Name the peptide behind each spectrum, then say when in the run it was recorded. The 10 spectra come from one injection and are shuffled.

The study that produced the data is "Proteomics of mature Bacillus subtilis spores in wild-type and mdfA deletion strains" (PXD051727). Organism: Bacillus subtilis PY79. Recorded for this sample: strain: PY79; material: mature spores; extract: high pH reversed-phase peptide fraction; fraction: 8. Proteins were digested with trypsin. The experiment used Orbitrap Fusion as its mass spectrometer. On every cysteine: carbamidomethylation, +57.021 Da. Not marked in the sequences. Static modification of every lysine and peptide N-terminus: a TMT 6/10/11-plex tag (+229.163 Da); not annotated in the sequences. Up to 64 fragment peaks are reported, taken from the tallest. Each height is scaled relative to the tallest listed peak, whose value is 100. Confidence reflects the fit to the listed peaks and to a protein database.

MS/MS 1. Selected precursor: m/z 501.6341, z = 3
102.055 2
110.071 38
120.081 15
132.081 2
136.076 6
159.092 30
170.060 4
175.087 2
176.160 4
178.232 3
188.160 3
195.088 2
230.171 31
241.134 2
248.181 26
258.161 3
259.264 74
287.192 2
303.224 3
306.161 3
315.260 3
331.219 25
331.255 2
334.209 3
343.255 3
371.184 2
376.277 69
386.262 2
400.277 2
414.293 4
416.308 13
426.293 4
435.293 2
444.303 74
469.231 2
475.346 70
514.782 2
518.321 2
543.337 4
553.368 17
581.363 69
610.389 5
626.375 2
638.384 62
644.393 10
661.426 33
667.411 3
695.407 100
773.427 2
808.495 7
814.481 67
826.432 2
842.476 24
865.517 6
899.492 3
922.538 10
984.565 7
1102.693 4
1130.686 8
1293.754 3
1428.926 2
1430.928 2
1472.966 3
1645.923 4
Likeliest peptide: TIHGGFWVK [very strong, 99%]
Marked peaks:
102.055 2 ?
110.071 38 immonium H
120.081 15 immonium F
132.081 2 ?
136.076 6 ?
159.092 30 immonium W
170.060 4 ?
175.087 2 ?
176.160 4 ?
178.232 3 ?
188.160 3 ?
195.088 2 int HG
230.171 31 tag ion
241.134 2 ?
248.181 26 ?
258.161 3 ?
259.264 74 ?
287.192 2 ?
303.224 3 a(1)
306.161 3 ?
315.260 3 ?
331.219 25 b(1)
331.255 2 ?
334.209 3 ?
343.255 3 ?
371.184 2 ?
376.277 69 y(1)
386.262 2 ?
400.277 2 ?
414.293 4 ?
416.308 13 a(2)
426.293 4 b(2)-H2O
435.293 2 ?
444.303 74 b(2)
469.231 2 ?
475.346 70 y(2)
514.782 2 b(7) 2+
518.321 2 ?
543.337 4 ?
553.368 17 a(3)
581.363 69 b(3)
610.389 5 a(4)
626.375 2 ?
638.384 62 b(4)
644.393 10 y(3)-NH3
661.426 33 y(3)
667.411 3 a(5)
695.407 100 b(5)
773.427 2 ?
808.495 7 y(4)
814.481 67 a(6)
826.432 2 ?
842.476 24 b(6)
865.517 6 y(5)
899.492 3 ?
922.538 10 y(6)
984.565 7 ?
1102.693 4 ?
1130.686 8 ?
1293.754 3 ?
1428.926 2 ?
1430.928 2 ?
1472.966 3 ?
1645.923 4 ?
tR = 56.5 min

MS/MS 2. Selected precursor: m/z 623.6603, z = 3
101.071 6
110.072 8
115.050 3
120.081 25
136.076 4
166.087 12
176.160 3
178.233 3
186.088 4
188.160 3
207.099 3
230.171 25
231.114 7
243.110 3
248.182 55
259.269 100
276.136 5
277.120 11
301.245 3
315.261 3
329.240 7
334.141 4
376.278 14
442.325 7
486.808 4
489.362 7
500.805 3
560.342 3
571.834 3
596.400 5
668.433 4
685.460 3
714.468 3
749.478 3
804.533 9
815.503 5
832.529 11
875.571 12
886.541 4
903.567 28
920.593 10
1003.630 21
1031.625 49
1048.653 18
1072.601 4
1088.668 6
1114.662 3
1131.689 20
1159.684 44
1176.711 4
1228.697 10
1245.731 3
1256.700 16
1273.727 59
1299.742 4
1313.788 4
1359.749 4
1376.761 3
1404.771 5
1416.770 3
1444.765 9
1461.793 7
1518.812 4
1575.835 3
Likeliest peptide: RLVSFAQQNMGGGQF [very strong, 99%]
Marked peaks:
101.071 6 immonium Q
110.072 8 ?
115.050 3 int GG
120.081 25 immonium F
136.076 4 ?
166.087 12 y(1)
176.160 3 ?
178.233 3 ?
186.088 4 int GQ
188.160 3 ?
207.099 3 ?
230.171 25 tag ion
231.114 7 ?
243.110 3 int QN
248.182 55 ?
259.269 100 ?
276.136 5 y(2)-H2O
277.120 11 y(2)-NH3
301.245 3 ?
315.261 3 ?
329.240 7 ?
334.141 4 y(3)-NH3
376.278 14 ?
442.325 7 ?
486.808 4 ?
489.362 7 ?
500.805 3 ?
560.342 3 ?
571.834 3 b(8)-NH3 2+
596.400 5 ?
668.433 4 b(4)-NH3
685.460 3 b(4)
714.468 3 ?
749.478 3 ?
804.533 9 a(5)
815.503 5 b(5)-NH3
832.529 11 b(5)
875.571 12 a(6)
886.541 4 b(6)-NH3
903.567 28 b(6)
920.593 10 ?
1003.630 21 a(7)
1031.625 49 b(7)
1048.653 18 ?
1072.601 4 ?
1088.668 6 ?
1114.662 3 ?
1131.689 20 a(8)
1159.684 44 b(8)
1176.711 4 ?
1228.697 10 ?
1245.731 3 a(9)
1256.700 16 b(9)-NH3
1273.727 59 b(9)
1299.742 4 ?
1313.788 4 ?
1359.749 4 ?
1376.761 3 ?
1404.771 5 b(10)
1416.770 3 ?
1444.765 9 b(11)-NH3
1461.793 7 b(11)
1518.812 4 b(12)
1575.835 3 b(13)
tR = 64.9 min

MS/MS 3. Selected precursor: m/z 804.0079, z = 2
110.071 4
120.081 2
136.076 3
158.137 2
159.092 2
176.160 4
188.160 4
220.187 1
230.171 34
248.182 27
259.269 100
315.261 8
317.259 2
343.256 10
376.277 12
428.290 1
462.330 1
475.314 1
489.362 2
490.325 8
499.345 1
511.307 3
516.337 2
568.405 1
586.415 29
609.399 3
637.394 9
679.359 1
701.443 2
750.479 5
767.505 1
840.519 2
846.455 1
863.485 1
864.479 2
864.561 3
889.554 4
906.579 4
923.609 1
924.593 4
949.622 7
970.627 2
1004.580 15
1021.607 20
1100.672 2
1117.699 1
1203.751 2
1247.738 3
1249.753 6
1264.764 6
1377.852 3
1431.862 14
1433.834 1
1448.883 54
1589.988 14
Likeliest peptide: IFFIRDPLK [very strong, 99%]
Marked peaks:
110.071 4 ?
120.081 2 immonium F
136.076 3 ?
158.137 2 ?
159.092 2 ?
176.160 4 ?
188.160 4 ?
220.187 1 ?
230.171 34 tag ion
248.182 27 ?
259.269 100 ?
315.261 8 a(1)
317.259 2 ?
343.256 10 b(1)
376.277 12 y(1)
428.290 1 ?
462.330 1 a(2)
475.314 1 ?
489.362 2 y(2)
490.325 8 b(2)
499.345 1 ?
511.307 3 b(6) 2+
516.337 2 ?
568.405 1 y(3)-H2O
586.415 29 y(3)
609.399 3 a(3)
637.394 9 b(3)
679.359 1 ?
701.443 2 y(4)
750.479 5 b(4)
767.505 1 ?
840.519 2 y(5)-NH3
846.455 1 ?
863.485 1 ?
864.479 2 ?
864.561 3 ?
889.554 4 b(5)-NH3
906.579 4 b(5)
923.609 1 ?
924.593 4 ?
949.622 7 ?
970.627 2 y(6)
1004.580 15 b(6)-NH3
1021.607 20 b(6)
1100.672 2 y(7)-NH3
1117.699 1 y(7)
1203.751 2 ?
1247.738 3 y(8)-NH3
1249.753 6 ?
1264.764 6 y(8)
1377.852 3 ?
1431.862 14 ?
1433.834 1 ?
1448.883 54 ?
1589.988 14 ?
tR = 83.0 min

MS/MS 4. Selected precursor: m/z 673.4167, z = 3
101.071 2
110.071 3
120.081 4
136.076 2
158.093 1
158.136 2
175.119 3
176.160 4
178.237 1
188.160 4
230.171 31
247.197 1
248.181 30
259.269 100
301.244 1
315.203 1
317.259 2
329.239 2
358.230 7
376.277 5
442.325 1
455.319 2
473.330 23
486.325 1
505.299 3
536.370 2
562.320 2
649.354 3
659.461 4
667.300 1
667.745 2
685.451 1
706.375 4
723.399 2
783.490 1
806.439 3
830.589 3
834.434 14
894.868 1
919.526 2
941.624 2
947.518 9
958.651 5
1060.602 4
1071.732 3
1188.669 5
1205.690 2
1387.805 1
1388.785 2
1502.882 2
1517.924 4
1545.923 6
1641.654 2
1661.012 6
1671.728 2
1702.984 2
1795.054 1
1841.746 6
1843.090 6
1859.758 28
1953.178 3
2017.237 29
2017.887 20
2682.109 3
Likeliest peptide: QFGSGQIIQKPK [very strong, 99%]
Marked peaks:
101.071 2 immonium Q
110.071 3 ?
120.081 4 immonium F
136.076 2 ?
158.093 1 ?
158.136 2 ?
175.119 3 ?
176.160 4 ?
178.237 1 ?
188.160 4 ?
230.171 31 tag ion
247.197 1 ?
248.181 30 ?
259.269 100 ?
301.244 1 ?
315.203 1 ?
317.259 2 ?
329.239 2 ?
358.230 7 b(1)
376.277 5 y(1)
442.325 1 ?
455.319 2 y(2)-H2O
473.330 23 y(2)
486.325 1 ?
505.299 3 b(2)
536.370 2 y(5) 2+
562.320 2 b(3)
649.354 3 b(4)
659.461 4 ?
667.300 1 ?
667.745 2 parent-NH3 3+
685.451 1 y(8) 2+
706.375 4 b(5)
723.399 2 ?
783.490 1 ?
806.439 3 a(6)
830.589 3 y(3)
834.434 14 b(6)
894.868 1 ?
919.526 2 a(7)
941.624 2 y(4)-NH3
947.518 9 b(7)
958.651 5 y(4)
1060.602 4 b(8)
1071.732 3 y(5)
1188.669 5 b(9)
1205.690 2 ?
1387.805 1 ?
1388.785 2 ?
1502.882 2 ?
1517.924 4 a(10)
1545.923 6 b(10)
1641.654 2 ?
1661.012 6 y(11)
1671.728 2 ?
1702.984 2 ?
1795.054 1 ?
1841.746 6 ?
1843.090 6 ?
1859.758 28 ?
1953.178 3 ?
2017.237 29 ?
2017.887 20 ?
2682.109 3 ?
tR = 50.5 min

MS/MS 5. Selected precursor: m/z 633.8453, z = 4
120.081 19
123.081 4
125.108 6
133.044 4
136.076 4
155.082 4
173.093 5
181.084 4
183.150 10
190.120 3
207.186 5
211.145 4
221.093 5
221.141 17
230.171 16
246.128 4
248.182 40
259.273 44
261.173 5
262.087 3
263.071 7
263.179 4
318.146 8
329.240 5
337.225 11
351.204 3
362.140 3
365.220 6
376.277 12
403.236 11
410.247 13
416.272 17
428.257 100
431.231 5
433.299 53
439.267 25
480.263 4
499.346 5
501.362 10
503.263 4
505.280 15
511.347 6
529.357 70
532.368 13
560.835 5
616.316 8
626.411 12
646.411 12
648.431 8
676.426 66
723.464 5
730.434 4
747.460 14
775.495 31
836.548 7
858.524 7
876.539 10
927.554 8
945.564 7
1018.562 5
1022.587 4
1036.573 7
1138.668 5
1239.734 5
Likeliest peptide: VSLFVTCLVDM[Oxidation]FQTNVGK [very strong, 99%]
Marked peaks:
120.081 19 immonium F
123.081 4 ?
125.108 6 ?
133.044 4 immonium C(cam)
136.076 4 ?
155.082 4 ?
173.093 5 ?
181.084 4 ?
183.150 10 ?
190.120 3 ?
207.186 5 ?
211.145 4 ?
221.093 5 ?
221.141 17 ?
230.171 16 tag ion
246.128 4 ?
248.182 40 ?
259.273 44 ?
261.173 5 ?
262.087 3 int TC
263.071 7 int DM[Oxidation]
263.179 4 ?
318.146 8 ?
329.240 5 b(1)
337.225 11 ?
351.204 3 ?
362.140 3 int VDM[Oxidation]
365.220 6 ?
376.277 12 y(1)
403.236 11 ?
410.247 13 ?
416.272 17 b(2)
428.257 100 ?
431.231 5 ?
433.299 53 y(2)
439.267 25 ?
480.263 4 ?
499.346 5 ?
501.362 10 a(3)
503.263 4 ?
505.280 15 ?
511.347 6 b(3)-H2O
529.357 70 b(3)
532.368 13 y(3)
560.835 5 ?
616.316 8 ?
626.411 12 ?
646.411 12 y(4)
648.431 8 a(4)
676.426 66 b(4)
723.464 5 ?
730.434 4 y(5)-NH3
747.460 14 y(5)
775.495 31 b(5)
836.548 7 ?
858.524 7 ?
876.539 10 b(6)
927.554 8 ?
945.564 7 ?
1018.562 5 b(7)-H2O
1022.587 4 y(7)
1036.573 7 b(7)
1138.668 5 ?
1239.734 5 ?
tR = 113.2 min

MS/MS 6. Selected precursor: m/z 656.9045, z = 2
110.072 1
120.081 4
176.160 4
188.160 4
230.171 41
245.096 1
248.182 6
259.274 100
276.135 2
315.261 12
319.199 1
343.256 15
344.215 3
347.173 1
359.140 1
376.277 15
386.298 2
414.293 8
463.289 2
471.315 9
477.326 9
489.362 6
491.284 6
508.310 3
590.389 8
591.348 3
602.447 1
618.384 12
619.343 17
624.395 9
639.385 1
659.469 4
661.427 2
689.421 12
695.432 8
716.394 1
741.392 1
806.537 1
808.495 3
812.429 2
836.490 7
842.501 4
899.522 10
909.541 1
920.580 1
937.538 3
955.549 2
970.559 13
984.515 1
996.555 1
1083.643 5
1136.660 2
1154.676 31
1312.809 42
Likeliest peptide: LAGFAFTK [very strong, 99%]
Marked peaks:
110.072 1 ?
120.081 4 immonium F
176.160 4 ?
188.160 4 ?
230.171 41 tag ion
245.096 1 ?
248.182 6 ?
259.274 100 ?
276.135 2 int AGF
315.261 12 a(1)
319.199 1 ?
343.256 15 b(1)
344.215 3 ?
347.173 1 int AGFA
359.140 1 ?
376.277 15 y(1)
386.298 2 a(2)
414.293 8 b(2)
463.289 2 ?
471.315 9 b(3)
477.326 9 y(2)
489.362 6 ?
491.284 6 ?
508.310 3 ?
590.389 8 a(4)
591.348 3 ?
602.447 1 ?
618.384 12 b(4)
619.343 17 ?
624.395 9 y(3)
639.385 1 ?
659.469 4 ?
661.427 2 a(5)
689.421 12 b(5)
695.432 8 y(4)
716.394 1 ?
741.392 1 ?
806.537 1 ?
808.495 3 a(6)
812.429 2 ?
836.490 7 b(6)
842.501 4 y(5)
899.522 10 y(6)
909.541 1 a(7)
920.580 1 ?
937.538 3 b(7)
955.549 2 ?
970.559 13 y(7)
984.515 1 ?
996.555 1 ?
1083.643 5 ?
1136.660 2 ?
1154.676 31 ?
1312.809 42 parent
tR = 72.8 min

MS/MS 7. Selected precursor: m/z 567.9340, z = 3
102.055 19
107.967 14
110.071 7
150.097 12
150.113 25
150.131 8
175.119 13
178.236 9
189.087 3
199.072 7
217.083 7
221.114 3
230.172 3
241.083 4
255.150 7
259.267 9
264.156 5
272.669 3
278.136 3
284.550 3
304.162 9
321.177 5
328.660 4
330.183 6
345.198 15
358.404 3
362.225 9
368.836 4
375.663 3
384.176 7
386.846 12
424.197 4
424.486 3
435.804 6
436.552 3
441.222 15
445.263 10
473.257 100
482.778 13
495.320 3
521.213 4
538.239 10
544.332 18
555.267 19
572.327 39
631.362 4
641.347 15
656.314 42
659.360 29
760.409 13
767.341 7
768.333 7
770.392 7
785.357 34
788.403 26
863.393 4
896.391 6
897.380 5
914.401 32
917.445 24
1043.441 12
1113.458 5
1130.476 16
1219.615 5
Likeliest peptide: DQVSEEETNHER [very strong, 99%]
Marked peaks:
102.055 19 immonium E
107.967 14 ?
110.071 7 immonium H
150.097 12 ?
150.113 25 ?
150.131 8 ?
175.119 13 y(1)
178.236 9 ?
189.087 3 int SE-CO
199.072 7 int SE-H2O
217.083 7 int SE
221.114 3 y(3) 2+
230.172 3 tag ion
241.083 4 ?
255.150 7 ?
259.267 9 ?
264.156 5 ?
272.669 3 ?
278.136 3 y(4) 2+
284.550 3 ?
304.162 9 y(2)
321.177 5 ?
328.660 4 y(5) 2+
330.183 6 ?
345.198 15 b(1)
358.404 3 ?
362.225 9 ?
368.836 4 ?
375.663 3 ?
384.176 7 y(6)-H2O 2+
386.846 12 ?
424.197 4 y(3)-NH3
424.486 3 ?
435.804 6 ?
436.552 3 ?
441.222 15 y(3)
445.263 10 a(2)
473.257 100 b(2)
482.778 13 ?
495.320 3 ?
521.213 4 ?
538.239 10 y(4)-NH3
544.332 18 a(3)
555.267 19 y(4)
572.327 39 b(3)
631.362 4 a(4)
641.347 15 b(4)-H2O
656.314 42 y(5)
659.360 29 b(4)
760.409 13 a(5)
767.341 7 y(6)-H2O
768.333 7 y(6)-NH3
770.392 7 b(5)-H2O
785.357 34 y(6)
788.403 26 b(5)
863.393 4 ?
896.391 6 y(7)-H2O
897.380 5 y(7)-NH3
914.401 32 y(7)
917.445 24 b(6)
1043.441 12 y(8)
1113.458 5 y(9)-NH3
1130.476 16 y(9)
1219.615 5 ?
tR = 11.9 min

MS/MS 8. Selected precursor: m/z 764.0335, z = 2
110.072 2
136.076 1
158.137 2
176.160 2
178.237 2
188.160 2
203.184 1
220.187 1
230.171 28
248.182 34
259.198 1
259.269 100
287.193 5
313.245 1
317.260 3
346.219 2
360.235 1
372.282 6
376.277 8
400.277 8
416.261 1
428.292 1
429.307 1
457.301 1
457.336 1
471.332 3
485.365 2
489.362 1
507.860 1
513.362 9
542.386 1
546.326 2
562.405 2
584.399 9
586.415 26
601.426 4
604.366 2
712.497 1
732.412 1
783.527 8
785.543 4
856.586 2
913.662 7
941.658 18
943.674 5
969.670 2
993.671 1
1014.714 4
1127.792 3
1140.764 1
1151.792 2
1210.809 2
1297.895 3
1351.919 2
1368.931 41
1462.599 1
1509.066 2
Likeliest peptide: GILAKPLK [very strong, 99%]
Marked peaks:
110.072 2 ?
136.076 1 ?
158.137 2 ?
176.160 2 ?
178.237 2 ?
188.160 2 ?
203.184 1 ?
220.187 1 ?
230.171 28 tag ion
248.182 34 ?
259.198 1 a(1)
259.269 100 ?
287.193 5 b(1)
313.245 1 ?
317.260 3 ?
346.219 2 ?
360.235 1 ?
372.282 6 a(2)
376.277 8 y(1)
400.277 8 b(2)
416.261 1 ?
428.292 1 ?
429.307 1 ?
457.301 1 ?
457.336 1 ?
471.332 3 b(5) 2+
485.365 2 a(3)
489.362 1 y(2)
507.860 1 y(5) 2+
513.362 9 b(3)
542.386 1 int LAK
546.326 2 ?
562.405 2 ?
584.399 9 b(4)
586.415 26 y(3)
601.426 4 ?
604.366 2 ?
712.497 1 ?
732.412 1 ?
783.527 8 ?
785.543 4 ?
856.586 2 ?
913.662 7 a(5)
941.658 18 b(5)
943.674 5 y(4)
969.670 2 ?
993.671 1 ?
1014.714 4 y(5)
1127.792 3 y(6)
1140.764 1 ?
1151.792 2 b(7)
1210.809 2 ?
1297.895 3 ?
1351.919 2 ?
1368.931 41 ?
1462.599 1 ?
1509.066 2 ?
tR = 55.2 min

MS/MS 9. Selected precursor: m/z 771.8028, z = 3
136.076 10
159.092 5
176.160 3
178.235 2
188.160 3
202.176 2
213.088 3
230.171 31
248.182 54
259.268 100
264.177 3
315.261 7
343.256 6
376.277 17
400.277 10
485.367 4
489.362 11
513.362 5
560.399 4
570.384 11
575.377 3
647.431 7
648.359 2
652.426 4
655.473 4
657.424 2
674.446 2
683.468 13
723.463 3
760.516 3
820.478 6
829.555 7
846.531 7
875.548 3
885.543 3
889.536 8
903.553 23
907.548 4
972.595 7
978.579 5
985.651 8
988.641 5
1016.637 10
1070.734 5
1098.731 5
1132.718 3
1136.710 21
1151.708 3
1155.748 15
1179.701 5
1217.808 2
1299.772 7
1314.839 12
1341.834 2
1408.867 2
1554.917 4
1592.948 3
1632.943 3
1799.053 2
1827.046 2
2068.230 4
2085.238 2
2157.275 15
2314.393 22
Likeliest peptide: LKEVGLGWPDLSALK [strong, 90%]
Marked peaks:
136.076 10 ?
159.092 5 immonium W
176.160 3 ?
178.235 2 ?
188.160 3 ?
202.176 2 ?
213.088 3 ?
230.171 31 tag ion
248.182 54 ?
259.268 100 ?
264.177 3 ?
315.261 7 a(1)
343.256 6 b(1)
376.277 17 y(1)
400.277 10 ?
485.367 4 ?
489.362 11 y(2)
513.362 5 ?
560.399 4 y(3)
570.384 11 ?
575.377 3 ?
647.431 7 y(4)
648.359 2 ?
652.426 4 ?
655.473 4 ?
657.424 2 ?
674.446 2 ?
683.468 13 ?
723.463 3 ?
760.516 3 y(5)
820.478 6 ?
829.555 7 b(3)
846.531 7 ?
875.548 3 y(6)
885.543 3 ?
889.536 8 ?
903.553 23 ?
907.548 4 ?
972.595 7 y(7)
978.579 5 ?
985.651 8 b(5)
988.641 5 ?
1016.637 10 ?
1070.734 5 a(6)
1098.731 5 b(6)
1132.718 3 ?
1136.710 21 ?
1151.708 3 ?
1155.748 15 b(7)
1179.701 5 ?
1217.808 2 ?
1299.772 7 ?
1314.839 12 ?
1341.834 2 b(8)
1408.867 2 ?
1554.917 4 ?
1592.948 3 ?
1632.943 3 ?
1799.053 2 ?
1827.046 2 ?
2068.230 4 ?
2085.238 2 ?
2157.275 15 ?
2314.393 22 ?
tR = 94.2 min

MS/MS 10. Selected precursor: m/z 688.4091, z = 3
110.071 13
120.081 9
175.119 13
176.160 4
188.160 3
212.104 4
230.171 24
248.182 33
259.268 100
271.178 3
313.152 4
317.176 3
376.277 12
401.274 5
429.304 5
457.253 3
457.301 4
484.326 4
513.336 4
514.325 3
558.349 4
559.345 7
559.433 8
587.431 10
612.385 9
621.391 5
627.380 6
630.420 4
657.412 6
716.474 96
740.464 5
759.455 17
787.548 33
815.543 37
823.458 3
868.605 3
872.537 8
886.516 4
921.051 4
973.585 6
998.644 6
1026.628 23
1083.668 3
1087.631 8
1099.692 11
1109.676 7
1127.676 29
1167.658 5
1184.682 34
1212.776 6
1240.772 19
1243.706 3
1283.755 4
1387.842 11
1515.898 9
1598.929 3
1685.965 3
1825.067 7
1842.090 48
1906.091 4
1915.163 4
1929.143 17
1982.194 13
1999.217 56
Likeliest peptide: KEVPNTLFQM[Oxidation]LLR [very strong, 99%]
Marked peaks:
110.071 13 ?
120.081 9 immonium F
175.119 13 y(1)
176.160 4 ?
188.160 3 ?
212.104 4 ?
230.171 24 tag ion
248.182 33 ?
259.268 100 ?
271.178 3 y(2)-NH3
313.152 4 int PNT
317.176 3 ?
376.277 12 ?
401.274 5 ?
429.304 5 ?
457.253 3 ?
457.301 4 ?
484.326 4 y(4)-CH4SO
513.336 4 ?
514.325 3 ?
558.349 4 ?
559.345 7 ?
559.433 8 a(1)
587.431 10 b(1)
612.385 9 y(5)-CH4SO
621.391 5 ?
627.380 6 ?
630.420 4 ?
657.412 6 ?
716.474 96 b(2)
740.464 5 ?
759.455 17 y(6)-CH4SO
787.548 33 a(3)
815.543 37 b(3)
823.458 3 y(6)
868.605 3 ?
872.537 8 y(7)-CH4SO
886.516 4 ?
921.051 4 ?
973.585 6 y(8)-CH4SO
998.644 6 ?
1026.628 23 ?
1083.668 3 ?
1087.631 8 y(9)-CH4SO
1099.692 11 ?
1109.676 7 b(6)-H2O
1127.676 29 ?
1167.658 5 ?
1184.682 34 y(10)-CH4SO
1212.776 6 a(7)
1240.772 19 b(7)
1243.706 3 ?
1283.755 4 y(11)-CH4SO
1387.842 11 b(8)
1515.898 9 b(9)
1598.929 3 b(10)-CH4SO
1685.965 3 ?
1825.067 7 ?
1842.090 48 ?
1906.091 4 ?
1915.163 4 ?
1929.143 17 ?
1982.194 13 ?
1999.217 56 ?
tR = 82.7 min